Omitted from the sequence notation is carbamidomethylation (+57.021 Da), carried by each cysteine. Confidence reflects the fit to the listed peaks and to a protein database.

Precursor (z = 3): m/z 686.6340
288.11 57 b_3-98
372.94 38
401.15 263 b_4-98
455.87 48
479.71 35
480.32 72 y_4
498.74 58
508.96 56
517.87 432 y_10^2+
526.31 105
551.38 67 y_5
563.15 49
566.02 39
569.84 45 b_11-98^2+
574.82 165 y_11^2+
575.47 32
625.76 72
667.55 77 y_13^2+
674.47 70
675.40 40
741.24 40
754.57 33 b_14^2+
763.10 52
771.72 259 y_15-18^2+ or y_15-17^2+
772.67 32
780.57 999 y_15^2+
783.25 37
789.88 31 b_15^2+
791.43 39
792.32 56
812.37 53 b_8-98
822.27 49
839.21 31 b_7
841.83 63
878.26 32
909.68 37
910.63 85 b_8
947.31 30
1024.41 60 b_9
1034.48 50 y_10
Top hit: AFS[Phospho]LPENANPDGITAAM[Oxidation]DK - very strong, 99%
PTMs: phosphorylation on S3 and oxidation on M17
Formula: C84H133N22O34PS
Theoretical neutral mass: 2056.8813 Da
Error: -0.5 ppm
Share of listed intensity explained: 71%
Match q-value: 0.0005
Order taken from the database: A1-L4, P5-E6, P10-T14, A16-K19

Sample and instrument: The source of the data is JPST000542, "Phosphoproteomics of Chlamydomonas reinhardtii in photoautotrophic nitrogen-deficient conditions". Sample details: organism: Chlamydomonas reinhardtii; material: cells; genotype: tar1-1 mutant; medium: photoautotrophic, nitrogen-deficient, air with 5% CO2. Enzyme used for proteolysis: trypsin. MS instrument: LTQ Orbitrap. Fragment tolerance: 0.5 m/z.